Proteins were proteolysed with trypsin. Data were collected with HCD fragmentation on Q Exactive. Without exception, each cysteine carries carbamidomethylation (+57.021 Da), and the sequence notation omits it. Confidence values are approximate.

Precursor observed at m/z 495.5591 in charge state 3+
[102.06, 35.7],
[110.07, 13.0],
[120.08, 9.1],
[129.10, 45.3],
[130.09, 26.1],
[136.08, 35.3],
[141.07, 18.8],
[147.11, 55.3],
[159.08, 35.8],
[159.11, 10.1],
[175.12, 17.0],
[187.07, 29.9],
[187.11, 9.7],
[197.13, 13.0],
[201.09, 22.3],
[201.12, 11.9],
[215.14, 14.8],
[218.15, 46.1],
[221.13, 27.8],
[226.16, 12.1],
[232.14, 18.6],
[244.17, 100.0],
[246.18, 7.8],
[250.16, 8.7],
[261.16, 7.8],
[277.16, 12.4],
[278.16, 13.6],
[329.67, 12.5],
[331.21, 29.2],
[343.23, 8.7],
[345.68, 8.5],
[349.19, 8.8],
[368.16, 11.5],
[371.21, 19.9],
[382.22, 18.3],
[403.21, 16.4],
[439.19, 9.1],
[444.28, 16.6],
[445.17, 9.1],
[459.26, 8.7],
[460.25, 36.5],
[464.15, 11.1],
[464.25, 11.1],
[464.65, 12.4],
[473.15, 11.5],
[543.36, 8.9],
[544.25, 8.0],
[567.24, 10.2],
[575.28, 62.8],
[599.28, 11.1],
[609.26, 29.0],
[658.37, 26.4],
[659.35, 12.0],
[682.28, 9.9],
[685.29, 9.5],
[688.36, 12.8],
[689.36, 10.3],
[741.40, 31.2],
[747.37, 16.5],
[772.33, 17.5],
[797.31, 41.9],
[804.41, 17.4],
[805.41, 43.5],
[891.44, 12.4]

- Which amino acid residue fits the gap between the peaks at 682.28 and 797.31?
  The residue mass of aspartate (D) is 115.03, which matches the gap of 115.03.

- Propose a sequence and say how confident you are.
  * TEHAQDDLDEVGR [near certain, 99%]

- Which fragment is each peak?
  m/z 175.12: y1+
m/z 232.14: y2+
m/z 331.21: y3+
m/z 460.25: y4+
m/z 575.28: y5+
m/z 688.36: y6+
m/z 368.16: b3+
m/z 439.19: b4+
m/z 682.28: b6+
m/z 797.31: b7+
m/z 102.06: immonium E
m/z 110.07: immonium H